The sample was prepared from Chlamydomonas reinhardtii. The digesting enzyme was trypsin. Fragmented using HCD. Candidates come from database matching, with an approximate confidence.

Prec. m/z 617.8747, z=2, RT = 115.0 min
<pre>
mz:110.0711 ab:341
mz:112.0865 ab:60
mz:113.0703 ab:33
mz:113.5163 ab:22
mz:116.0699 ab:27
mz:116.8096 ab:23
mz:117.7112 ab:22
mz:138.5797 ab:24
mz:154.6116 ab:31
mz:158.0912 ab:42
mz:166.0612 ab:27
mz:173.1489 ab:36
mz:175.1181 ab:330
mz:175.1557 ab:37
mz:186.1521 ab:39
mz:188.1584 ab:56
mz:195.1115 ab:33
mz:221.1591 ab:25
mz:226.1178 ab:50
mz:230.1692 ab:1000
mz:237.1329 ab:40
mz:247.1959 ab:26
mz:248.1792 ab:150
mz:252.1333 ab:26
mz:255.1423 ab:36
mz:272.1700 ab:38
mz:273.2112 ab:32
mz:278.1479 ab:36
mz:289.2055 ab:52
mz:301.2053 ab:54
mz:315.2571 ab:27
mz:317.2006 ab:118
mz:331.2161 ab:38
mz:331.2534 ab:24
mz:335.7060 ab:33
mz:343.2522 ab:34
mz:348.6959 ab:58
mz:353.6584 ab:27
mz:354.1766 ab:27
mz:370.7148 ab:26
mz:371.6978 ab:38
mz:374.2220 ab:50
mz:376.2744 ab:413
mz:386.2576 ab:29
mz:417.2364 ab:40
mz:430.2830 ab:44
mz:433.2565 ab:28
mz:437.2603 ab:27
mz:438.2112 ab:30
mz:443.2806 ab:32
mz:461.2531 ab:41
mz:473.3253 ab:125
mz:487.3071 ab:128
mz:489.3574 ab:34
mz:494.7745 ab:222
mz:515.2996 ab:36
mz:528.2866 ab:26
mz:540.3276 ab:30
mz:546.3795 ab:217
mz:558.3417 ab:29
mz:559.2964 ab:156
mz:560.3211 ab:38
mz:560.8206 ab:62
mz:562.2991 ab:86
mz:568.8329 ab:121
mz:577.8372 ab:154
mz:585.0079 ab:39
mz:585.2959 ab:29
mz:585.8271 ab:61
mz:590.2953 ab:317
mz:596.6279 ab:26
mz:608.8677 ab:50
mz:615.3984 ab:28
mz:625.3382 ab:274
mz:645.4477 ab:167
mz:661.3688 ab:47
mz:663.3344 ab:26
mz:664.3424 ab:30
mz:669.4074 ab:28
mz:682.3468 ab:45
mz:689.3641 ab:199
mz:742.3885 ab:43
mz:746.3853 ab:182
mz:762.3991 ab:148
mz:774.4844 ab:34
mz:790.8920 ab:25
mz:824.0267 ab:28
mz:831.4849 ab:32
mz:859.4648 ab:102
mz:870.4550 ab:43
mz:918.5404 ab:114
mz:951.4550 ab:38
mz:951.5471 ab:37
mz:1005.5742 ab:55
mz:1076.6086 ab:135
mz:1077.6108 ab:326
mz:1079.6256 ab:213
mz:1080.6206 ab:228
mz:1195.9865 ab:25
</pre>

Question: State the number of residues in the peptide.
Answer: Number of residues: 8.

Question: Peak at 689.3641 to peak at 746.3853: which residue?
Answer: Between the peaks lies a gap of 57.0212, matching glycine (G), for which the residue mass is 57.0215.

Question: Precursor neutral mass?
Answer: 1233.735 Da, where the mass equals 2 times (m/z − 1.00728).

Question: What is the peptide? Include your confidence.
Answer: (tmt)-SGSEVGLK(tmt)
Match probability: 0.99

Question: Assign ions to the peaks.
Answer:
intact tag	230.1692
y(1)	376.2744
b(4)	590.2953
y(3)	546.3795
b(5)	689.3641
b(6)	746.3853
y(4)	645.4477
b(1)	317.2006
y(7)	918.5404
b(7)	859.4648
a(4)	562.2991
a(1)	289.2055
b(2)	374.2220
prec-H2O 2+	608.8677
a(5)	661.3688
b(3)	461.2531
y(5)	774.4844
y(2)	489.3574
a(3)	433.2565

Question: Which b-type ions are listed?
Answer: b1, b2, b3, b4, b5, b6 and b7.

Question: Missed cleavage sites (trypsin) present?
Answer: There are none.

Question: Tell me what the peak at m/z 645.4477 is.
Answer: The peak at m/z 645.4477 is the ion y(4), which here means the last 4 residues (VGLK), charge 1+.